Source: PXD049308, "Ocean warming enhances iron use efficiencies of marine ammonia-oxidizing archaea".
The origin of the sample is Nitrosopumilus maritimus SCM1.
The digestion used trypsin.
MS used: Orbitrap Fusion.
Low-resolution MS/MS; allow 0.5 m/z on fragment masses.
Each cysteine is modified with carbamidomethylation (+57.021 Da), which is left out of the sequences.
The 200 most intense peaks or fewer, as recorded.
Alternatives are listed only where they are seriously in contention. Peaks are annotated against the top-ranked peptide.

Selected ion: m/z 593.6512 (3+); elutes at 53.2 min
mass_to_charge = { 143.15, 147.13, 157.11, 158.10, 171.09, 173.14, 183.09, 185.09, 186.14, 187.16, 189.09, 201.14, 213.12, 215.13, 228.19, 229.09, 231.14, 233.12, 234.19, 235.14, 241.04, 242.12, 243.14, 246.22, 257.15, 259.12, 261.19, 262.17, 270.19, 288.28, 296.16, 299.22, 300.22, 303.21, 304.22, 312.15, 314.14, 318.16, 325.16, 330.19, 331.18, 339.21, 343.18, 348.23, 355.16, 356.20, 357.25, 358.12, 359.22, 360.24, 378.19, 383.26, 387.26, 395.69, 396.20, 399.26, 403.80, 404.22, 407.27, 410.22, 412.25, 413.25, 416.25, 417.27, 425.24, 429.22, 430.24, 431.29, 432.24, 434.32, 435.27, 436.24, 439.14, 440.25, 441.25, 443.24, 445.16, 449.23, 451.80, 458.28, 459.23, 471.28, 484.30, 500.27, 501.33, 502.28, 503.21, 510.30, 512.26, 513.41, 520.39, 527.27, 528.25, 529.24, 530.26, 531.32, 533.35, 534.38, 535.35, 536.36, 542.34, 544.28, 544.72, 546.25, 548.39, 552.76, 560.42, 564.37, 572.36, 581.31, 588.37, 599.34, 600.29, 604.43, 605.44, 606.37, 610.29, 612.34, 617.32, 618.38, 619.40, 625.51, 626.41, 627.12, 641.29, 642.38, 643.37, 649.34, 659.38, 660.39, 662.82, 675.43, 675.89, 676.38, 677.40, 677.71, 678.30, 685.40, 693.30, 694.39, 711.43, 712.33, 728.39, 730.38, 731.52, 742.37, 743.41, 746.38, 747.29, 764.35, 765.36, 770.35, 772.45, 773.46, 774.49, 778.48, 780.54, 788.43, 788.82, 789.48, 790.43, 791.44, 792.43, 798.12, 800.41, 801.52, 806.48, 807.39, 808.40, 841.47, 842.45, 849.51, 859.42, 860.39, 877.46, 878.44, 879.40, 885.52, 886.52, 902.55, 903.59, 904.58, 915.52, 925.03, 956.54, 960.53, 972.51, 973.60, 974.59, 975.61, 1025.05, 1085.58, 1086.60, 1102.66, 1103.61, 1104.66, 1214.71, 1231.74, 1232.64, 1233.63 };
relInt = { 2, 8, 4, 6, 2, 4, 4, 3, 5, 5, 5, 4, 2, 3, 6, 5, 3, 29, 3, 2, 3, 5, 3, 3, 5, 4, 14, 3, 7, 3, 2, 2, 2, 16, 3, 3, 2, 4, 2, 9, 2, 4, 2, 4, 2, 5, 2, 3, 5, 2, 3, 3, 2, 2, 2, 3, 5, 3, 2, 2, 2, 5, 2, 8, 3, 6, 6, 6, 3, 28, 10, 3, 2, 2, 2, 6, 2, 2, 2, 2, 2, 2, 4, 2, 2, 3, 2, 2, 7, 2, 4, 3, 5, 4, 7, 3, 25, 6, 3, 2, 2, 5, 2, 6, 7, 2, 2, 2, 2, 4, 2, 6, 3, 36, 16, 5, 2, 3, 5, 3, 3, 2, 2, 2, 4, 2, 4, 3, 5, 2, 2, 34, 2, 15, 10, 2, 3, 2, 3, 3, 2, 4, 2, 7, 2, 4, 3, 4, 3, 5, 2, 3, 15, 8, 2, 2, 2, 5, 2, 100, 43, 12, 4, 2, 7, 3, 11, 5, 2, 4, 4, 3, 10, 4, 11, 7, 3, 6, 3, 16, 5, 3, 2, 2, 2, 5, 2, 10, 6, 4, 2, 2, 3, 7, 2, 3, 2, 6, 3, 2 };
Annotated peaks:
y1 +K: 147.13
y2 +V: 246.22
y3 +G: 303.21
y4 +M: 434.32
y5 +V: 533.35
y6 +A: 604.43
y7 +A: 675.43
y8 +N: 789.48
y9 +I: 902.55
y10 +A: 973.60
y11 +E: 1102.66
y12 +E: 1231.74
b2 +IF: 261.19
b3 +S: 348.23
b5 +TV: 548.39
b7 +EE: 806.48
b8 +A: 877.46
b10 +IN: 1104.66
y4-NH3: 417.27
y8-NH3: 772.45
b3-H2O: 330.19
b8-H2O: 859.42
a2: 233.12
y4 M+1: 435.27
y5 M+1: 534.38
y6 M+1: 605.44
y8-NH3 M+1: 773.46
y8 M+1: 790.43
b7 M+1: 807.39
b8-H2O M+1: 860.39
b8 M+1: 878.44
y9 M+1: 903.59
y10 M+1: 974.59
y11 M+1: 1103.61
y12 M+1: 1232.64
ID: IFSTVEEAINAAVMGVK
Conf.: 99%
Alternative assignments: none
Modifications: none; Chemical formula: C79H131N19O25S; Theoretical neutral mass: 1777.9284 Da; Mass error: +1.9 ppm; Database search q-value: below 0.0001; Protein: Succinate--CoA ligase (ADP-forming) (Nmar_1123, A9A4P1); Residues: 351-367; Observed mass: 1777.932 Da; Residues whose order the peaks leave open: I1-F2, T4-V5